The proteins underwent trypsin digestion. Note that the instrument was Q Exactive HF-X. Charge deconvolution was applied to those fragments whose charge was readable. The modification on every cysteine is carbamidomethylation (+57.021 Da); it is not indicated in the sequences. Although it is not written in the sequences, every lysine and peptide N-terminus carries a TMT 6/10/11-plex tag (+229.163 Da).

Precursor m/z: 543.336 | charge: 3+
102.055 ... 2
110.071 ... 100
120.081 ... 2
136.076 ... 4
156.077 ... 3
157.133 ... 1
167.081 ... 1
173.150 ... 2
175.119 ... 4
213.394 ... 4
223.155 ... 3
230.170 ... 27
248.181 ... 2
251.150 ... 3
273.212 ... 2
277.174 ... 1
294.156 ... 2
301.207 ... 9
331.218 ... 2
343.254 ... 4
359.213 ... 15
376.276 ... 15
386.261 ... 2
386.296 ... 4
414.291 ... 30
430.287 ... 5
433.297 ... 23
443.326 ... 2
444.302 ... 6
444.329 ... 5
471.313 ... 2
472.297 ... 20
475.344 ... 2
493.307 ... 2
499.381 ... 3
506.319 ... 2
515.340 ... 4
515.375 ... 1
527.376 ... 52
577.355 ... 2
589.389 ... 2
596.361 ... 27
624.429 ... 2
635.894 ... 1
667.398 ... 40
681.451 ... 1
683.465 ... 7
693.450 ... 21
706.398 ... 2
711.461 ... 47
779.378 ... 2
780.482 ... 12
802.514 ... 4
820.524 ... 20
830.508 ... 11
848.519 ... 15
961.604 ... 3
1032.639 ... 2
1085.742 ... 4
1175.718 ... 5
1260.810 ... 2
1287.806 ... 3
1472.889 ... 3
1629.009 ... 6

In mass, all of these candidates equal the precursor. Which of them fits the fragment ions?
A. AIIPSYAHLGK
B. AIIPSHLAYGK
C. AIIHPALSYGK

Candidate B, AIIPSHLAYGK. Count of matched b and y ions: 7 for A, 13 for B and 7 for C.

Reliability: 99%
What each peak is: {"imm(H)": 110.071, "b3": 527.376, "b5": 711.461, "y4": 667.398, "b2": 414.291, "y3": 596.361, "tag ion": 230.170, "y2": 433.297, "b5-H2O": 693.450, "b7-H2O 2+": 472.297, "a6": 820.524, "b6": 848.519, "y1": 376.276, "y5": 780.482, "b6-H2O": 830.508, "b1": 301.207, "a5": 683.465, "imm(Y)": 136.076, "a2": 386.296, "a3": 499.381, "b7": 961.604, "internal HL-CO": 223.155, "internal HL": 251.150, "b4": 624.429, "a1": 273.212, "b8": 1032.639}